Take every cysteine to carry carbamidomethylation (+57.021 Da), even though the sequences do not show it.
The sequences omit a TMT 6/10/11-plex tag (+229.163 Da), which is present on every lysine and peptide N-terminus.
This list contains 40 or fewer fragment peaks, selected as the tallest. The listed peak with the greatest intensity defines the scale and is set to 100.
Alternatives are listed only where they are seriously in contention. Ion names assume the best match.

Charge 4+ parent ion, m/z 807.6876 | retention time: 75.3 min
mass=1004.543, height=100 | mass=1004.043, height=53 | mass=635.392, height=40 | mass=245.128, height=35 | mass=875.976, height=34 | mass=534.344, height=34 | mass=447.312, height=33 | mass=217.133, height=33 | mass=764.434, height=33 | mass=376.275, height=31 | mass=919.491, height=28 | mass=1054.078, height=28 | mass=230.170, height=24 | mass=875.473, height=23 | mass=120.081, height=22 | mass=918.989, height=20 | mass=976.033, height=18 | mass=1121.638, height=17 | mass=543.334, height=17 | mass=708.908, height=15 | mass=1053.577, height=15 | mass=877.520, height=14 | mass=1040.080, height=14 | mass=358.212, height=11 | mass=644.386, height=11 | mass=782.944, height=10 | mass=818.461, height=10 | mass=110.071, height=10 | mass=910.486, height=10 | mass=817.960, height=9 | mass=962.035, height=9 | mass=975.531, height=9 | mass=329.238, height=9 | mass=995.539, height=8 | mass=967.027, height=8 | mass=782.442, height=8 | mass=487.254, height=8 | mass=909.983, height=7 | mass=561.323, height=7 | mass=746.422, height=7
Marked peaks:
H immonium 110.071
F immonium 120.081
whole tag 230.170
Candidate peptides:
- IGAPGVEEIKNNLFFEGVDWEHIR, about even
- YDNSLKIVSNASCTTNCLAPLAK, less likely
Probably mixed in: VVDNTTAKEFADSLGVPFLETSAK, 4+, precursor 807.45. Ions: y1 376.275, y2 447.312, y3 534.344, b3 543.334, y4 635.392, y5 764.434, y6 877.520, y8 1121.638

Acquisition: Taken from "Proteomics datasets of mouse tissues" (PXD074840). Material from Mus musculus was analysed. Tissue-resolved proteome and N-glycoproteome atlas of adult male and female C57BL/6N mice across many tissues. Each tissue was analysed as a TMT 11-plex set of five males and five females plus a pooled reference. Sample conditions: strain: C57BL/6N; sex: male and female mixed in TMT set. The proteins were cleaved with trypsin. MS/MS on Orbitrap Exploris 240, fragmentation by HCD.